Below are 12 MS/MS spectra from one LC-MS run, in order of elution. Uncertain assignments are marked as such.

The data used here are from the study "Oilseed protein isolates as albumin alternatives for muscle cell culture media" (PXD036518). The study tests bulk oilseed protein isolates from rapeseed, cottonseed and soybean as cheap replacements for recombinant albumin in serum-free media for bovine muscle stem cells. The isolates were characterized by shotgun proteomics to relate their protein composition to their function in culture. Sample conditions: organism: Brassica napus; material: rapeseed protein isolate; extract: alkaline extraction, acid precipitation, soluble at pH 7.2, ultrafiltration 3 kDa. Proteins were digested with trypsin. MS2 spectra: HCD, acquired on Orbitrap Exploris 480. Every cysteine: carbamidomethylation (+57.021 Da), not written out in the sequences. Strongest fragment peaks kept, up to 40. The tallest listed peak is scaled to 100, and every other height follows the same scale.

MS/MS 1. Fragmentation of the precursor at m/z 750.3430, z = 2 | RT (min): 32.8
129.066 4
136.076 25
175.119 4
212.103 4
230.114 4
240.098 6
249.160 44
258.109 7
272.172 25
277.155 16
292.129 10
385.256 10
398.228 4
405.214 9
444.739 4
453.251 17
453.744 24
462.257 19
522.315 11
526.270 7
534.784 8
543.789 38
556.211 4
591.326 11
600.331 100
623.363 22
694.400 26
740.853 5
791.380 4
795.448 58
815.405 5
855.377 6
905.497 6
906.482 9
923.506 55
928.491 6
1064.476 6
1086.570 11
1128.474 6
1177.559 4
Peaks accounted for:
y1 +R	175.119
y7	855.377
y10 +GSE	1128.474
b2 +EQ	258.109
y7-CH4SO	791.380
y10-CH4SO	1064.476
y11-CH4SO	1177.559
b2-H2O	240.098
a2	230.114
Y immonium	136.076
Best hit: EQLGSEGYQQM[Oxidation]GR via the M+1 peak
Reliability: 35%

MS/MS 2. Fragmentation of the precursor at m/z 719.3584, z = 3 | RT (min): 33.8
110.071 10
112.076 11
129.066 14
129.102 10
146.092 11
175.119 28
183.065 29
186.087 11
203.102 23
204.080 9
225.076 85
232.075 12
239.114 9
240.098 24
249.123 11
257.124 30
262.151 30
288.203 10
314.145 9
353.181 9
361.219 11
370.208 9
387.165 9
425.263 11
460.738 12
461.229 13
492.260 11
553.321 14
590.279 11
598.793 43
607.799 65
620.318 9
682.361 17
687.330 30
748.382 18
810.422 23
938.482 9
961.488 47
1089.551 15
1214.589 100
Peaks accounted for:
y1 +R	175.119
y2 +S	262.151
y3 +V	361.219
y4 +M	492.260
y5 +Q	620.318
y6 +Q	748.382
y8 +GK[Formyl]	961.488
y9 +Q	1089.551
b2 +QQ	257.124
b3 +I	370.208
b2-H2O	239.114
b2-NH3	240.098
b3-NH3	353.181
internal QQG	314.145
Best hit: QQIQQQGQQQGK[Formyl]QQMVSR
Reliability: 90%

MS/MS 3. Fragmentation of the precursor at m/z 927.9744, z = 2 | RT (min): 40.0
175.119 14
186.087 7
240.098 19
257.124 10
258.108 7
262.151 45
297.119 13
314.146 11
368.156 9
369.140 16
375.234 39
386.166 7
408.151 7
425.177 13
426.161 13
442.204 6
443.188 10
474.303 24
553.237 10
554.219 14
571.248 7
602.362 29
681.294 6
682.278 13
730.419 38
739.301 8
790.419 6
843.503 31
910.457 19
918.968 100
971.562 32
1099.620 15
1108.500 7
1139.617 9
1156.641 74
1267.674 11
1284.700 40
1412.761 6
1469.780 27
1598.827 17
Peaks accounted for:
y1 +R	175.119
y2 +S	262.151
y3 +I	375.234
y4 +V	474.303
y5 +Q	602.362
y6 +Q	730.419
y7 +L	843.503
y8 +Q	971.562
y9 +Q	1099.620
y10 +G	1156.641
y11 +Q	1284.700
y12 +Q	1412.761
y13 +G	1469.780
y14 +Q[Deamidated]	1598.827
b2 +QQ	257.124
b3 +Q[Deamidated]	386.166
b4 +G	443.188
b5 +Q	571.248
y10-NH3	1139.617
y11-NH3	1267.674
b2-NH3	240.098
b3-H2O	368.156
b3-NH3	369.140
b4-H2O	425.177
b4-NH3	426.161
b5-H2O	553.237
b5-NH3	554.219
b6-H2O	681.294
b6-NH3	682.278
b7-NH3	739.301
b10-NH3	1108.500
parent-H2O++	918.968
internal GQ	186.087
internal QQ[Deamidated]	258.108
internal GQQ	314.146
internal QQGQ	442.204
Best hit: QQQ[Deamidated]GQQGQQLQQVISR
Reliability: 85%
Close rivals: QQ[Deamidated]QGQQGQQLQQVISR, probability 10%
The site of the modification is ambiguous.

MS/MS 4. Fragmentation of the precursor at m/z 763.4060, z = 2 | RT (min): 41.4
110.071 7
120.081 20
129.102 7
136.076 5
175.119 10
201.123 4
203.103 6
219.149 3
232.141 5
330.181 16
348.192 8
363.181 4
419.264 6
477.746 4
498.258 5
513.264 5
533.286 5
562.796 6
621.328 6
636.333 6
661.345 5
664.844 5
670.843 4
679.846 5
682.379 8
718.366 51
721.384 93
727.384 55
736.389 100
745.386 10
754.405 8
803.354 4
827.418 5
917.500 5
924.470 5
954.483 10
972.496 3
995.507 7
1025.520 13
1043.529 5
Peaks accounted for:
y1 +R	175.119
y2 +G	232.141
y3 +M	363.181
y5 +GL	533.286
y6 +Q	661.345
y7 +G	718.366
b2 +LS	201.123
b3 +F	348.192
b3-H2O	330.181
parent-H2O++	754.405
F immonium	120.081
Best hit: LSFVAK[Hex]GQGLMGR
Reliability: 65%

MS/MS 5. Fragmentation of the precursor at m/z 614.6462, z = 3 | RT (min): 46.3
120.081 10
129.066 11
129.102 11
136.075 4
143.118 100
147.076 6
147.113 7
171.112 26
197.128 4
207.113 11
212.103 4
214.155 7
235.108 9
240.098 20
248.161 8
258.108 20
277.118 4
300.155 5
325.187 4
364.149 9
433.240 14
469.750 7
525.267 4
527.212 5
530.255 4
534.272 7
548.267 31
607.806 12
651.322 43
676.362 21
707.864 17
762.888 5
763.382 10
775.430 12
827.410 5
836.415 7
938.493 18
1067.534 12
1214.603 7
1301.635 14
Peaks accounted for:
y1 +K	147.113
y2 +T	248.161
y4 +GQ	433.240
y5 +N[Deamidated]	548.267
y6 +K	676.362
y7 +V	775.430
y8 +Y	938.493
y8++	469.750
y9 +E	1067.534
y9++	534.272
y10 +F	1214.603
y10++	607.806
y11 +S	1301.635
y11++	651.322
y12++ +I	707.864
y14++ +EQ	836.415
b2 +GI	171.112
b3 +E	300.155
y1-H2O	129.102
y5-H2O	530.255
y9-H2O++	525.267
y13-H2O++	762.888
y13-NH3++	763.382
y14-H2O++	827.410
a2	143.118
internal SF-CO	207.113
internal SF	235.108
internal EQ-H2O	240.098
internal EQ	258.108
internal FE	277.118
internal SFE	364.149
internal SFEY	527.212
F immonium	120.081
Y immonium	136.075
Best hit: GIEQISFEYVKN[Deamidated]GQTK
Reliability: 99%

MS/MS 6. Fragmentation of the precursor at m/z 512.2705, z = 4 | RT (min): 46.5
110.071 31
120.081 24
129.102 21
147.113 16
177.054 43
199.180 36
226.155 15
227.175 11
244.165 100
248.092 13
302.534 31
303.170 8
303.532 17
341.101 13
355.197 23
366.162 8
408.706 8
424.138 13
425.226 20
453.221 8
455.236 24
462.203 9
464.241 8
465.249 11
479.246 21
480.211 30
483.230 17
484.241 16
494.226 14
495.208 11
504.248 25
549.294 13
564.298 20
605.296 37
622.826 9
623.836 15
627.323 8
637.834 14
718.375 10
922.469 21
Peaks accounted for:
y1 +K	147.113
y2 +P	244.165
y4 +ME	504.248
y5 +T	605.296
y6 +L	718.375
y8 +GF	922.469
b2 +II	227.175
y1-H2O	129.102
y2-H2O	226.155
y3-H2O	355.197
y8-NH3++	453.221
a2	199.180
internal PMH	366.162
internal HIGF	455.236
internal PMHI	479.246
H immonium	110.071
F immonium	120.081
Best hit: IIEK[Hex]PMHIGFLTMEPK
Reliability: 80%

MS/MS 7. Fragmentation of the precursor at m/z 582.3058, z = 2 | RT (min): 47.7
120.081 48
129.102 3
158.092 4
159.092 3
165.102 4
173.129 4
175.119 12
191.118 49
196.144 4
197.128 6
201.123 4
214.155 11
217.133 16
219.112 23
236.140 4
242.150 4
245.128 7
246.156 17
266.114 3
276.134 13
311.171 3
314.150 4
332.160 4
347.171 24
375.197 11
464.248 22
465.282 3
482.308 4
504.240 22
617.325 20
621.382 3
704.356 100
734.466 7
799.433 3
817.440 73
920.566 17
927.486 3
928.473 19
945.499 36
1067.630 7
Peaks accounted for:
y1 +R	175.119
y2 +A	246.156
y3 +E	375.197
y4 +E	504.240
y5 +L	617.325
y6 +S	704.356
y7 +I	817.440
y8 +Q	945.499
b2 +AF	219.112
b3 +Q	347.171
y1-NH3	158.092
y7-H2O	799.433
y8-H2O	927.486
y8-NH3	928.473
y8-H2O++	464.248
a2	191.118
internal IS-CO	173.129
internal IS	201.123
internal QI-CO	214.155
internal QI	242.150
internal FQ	276.134
F immonium	120.081
Best hit: AFQISLEEAR
Reliability: 99%

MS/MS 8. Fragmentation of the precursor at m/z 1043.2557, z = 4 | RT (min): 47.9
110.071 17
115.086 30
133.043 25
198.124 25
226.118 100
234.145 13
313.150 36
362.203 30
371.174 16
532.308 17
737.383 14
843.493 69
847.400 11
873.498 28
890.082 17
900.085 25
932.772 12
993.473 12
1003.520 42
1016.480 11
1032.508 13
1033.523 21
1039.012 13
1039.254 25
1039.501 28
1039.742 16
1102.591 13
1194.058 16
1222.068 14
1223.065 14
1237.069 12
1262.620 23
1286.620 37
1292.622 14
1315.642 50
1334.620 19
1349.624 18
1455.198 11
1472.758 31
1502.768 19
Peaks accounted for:
y2 +SK	234.145
y4 +GA	362.203
y5 +K[Acetyl]	532.308
y8 +PTL	843.493
y9 +C	1003.520
y10 +V	1102.591
y11 +C	1262.620
y13 +PL	1472.758
y32+++	1286.620
y33+++ +S	1315.642
b2 +PQ	226.118
b3 +S	313.150
b22++	1349.624
b22+++	900.085
a2	198.124
internal PLC	371.174
H immonium	110.071
C(cam) immonium	133.043
Best hit: PQSPQQRPPLLQQCCNELHQEEPLCVCPTLK[Acetyl]GASK
Reliability: 40%

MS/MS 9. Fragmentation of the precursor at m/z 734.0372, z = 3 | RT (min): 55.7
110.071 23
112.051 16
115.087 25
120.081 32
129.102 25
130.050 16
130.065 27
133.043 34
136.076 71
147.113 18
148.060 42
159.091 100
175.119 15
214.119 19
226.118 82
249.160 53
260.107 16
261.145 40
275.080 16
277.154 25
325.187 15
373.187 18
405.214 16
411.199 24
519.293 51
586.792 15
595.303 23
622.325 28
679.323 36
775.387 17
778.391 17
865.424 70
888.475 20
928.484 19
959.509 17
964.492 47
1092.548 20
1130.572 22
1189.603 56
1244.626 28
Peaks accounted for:
y1 +E	148.060
y2 +I	261.145
b6	775.387
b7 +L	888.475
b8 +A	959.509
b10 +GN	1130.572
b11 +N	1244.626
y1-H2O	130.050
b5-NH3	595.303
internal YLAG	405.214
internal PQGQ	411.199
F immonium	120.081
Y immonium	136.076
W immonium	159.091
Best hit: NPRPFYLAGNNPQGQVWIE
Reliability: 90%

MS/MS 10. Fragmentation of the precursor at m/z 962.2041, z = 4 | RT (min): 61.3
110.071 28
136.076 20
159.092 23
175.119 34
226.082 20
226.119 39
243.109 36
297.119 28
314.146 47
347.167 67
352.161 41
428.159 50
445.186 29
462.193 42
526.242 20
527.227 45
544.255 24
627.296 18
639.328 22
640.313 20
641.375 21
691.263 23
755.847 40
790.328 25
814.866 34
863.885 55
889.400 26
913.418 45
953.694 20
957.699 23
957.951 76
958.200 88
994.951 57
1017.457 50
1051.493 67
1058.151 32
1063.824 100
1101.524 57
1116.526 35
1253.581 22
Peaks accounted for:
y1 +R	175.119
y3 +GD	347.167
y4 +N[Deamidated]	462.193
y6 +ND	691.263
y7 +V	790.328
y8 +V	889.400
y9 +Q	1017.457
b2 +QN	243.109
b3 +A	314.146
b4 +M	445.186
b5 +V	544.255
b2-NH3	226.082
b3-NH3	297.119
b4-NH3	428.159
b5-H2O	526.242
b5-NH3	527.227
b6-H2O	639.328
b6-NH3	640.313
parent-H2O++++	957.699
parent-NH3++++	957.951
internal PQ	226.119
Y immonium	136.076
W immonium	159.092
parent-NH3++++ isotope	958.200
Best hit: QNAMVLPQW[Oxidation]NANANAVLYVTDGEAQ[Deamidated]IQVVNDN[Deamidated]GDR
Reliability: 75%
Close rivals: QNAMVLP[Oxidation]QWNANANAVLYVTDGEAQ[Deamidated]IQVVNDN[Deamidated]GDR, probability 15%
The site of the modification is ambiguous.

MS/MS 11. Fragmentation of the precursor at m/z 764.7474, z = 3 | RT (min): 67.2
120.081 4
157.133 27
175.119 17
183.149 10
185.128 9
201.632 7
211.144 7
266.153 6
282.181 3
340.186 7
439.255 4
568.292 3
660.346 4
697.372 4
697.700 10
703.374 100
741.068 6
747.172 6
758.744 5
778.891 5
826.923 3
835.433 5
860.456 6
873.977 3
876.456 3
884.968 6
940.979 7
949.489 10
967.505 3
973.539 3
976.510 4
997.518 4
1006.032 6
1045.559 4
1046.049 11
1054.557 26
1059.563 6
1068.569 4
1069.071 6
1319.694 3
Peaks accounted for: -
Best hit: no peptide assigned

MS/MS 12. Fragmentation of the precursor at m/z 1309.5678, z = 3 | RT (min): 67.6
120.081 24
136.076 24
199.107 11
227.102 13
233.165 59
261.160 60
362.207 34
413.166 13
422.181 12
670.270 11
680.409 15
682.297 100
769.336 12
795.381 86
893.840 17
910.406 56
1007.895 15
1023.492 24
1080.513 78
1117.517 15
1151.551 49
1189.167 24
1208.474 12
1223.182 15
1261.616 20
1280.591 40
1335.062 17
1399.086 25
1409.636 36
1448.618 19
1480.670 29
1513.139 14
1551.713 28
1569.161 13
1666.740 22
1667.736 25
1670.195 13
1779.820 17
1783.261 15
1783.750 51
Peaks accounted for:
y3 +SCR	422.181
y5 +PY	682.297
y6 +L	795.381
y7 +D	910.406
y8 +I	1023.492
y9 +G	1080.513
y10 +A	1151.551
y11 +E	1280.591
y12 +E	1409.636
y13 +A	1480.670
y14 +A	1551.713
y15 +D	1666.740
y16 +L	1779.820
y24++	1399.086
y25++ +V	1448.618
y26++ +E	1513.139
y29++ +GEQ	1670.195
y31++ +PE	1783.261
y31+++	1189.167
b2 +FI	261.160
b3 +T	362.207
a2	233.165
internal TP	199.107
internal PE	227.102
internal PEGE	413.166
internal PEGEQE	670.270
F immonium	120.081
Y immonium	136.076
y15 isotope	1667.736
y31++ isotope	1783.750
Best hit: FITPEGEQEVECDDDVYVLDAAEEAGIDLPYSCR + a sodium ion in place of a proton (+21.982 Da) (site open)
Reliability: 90%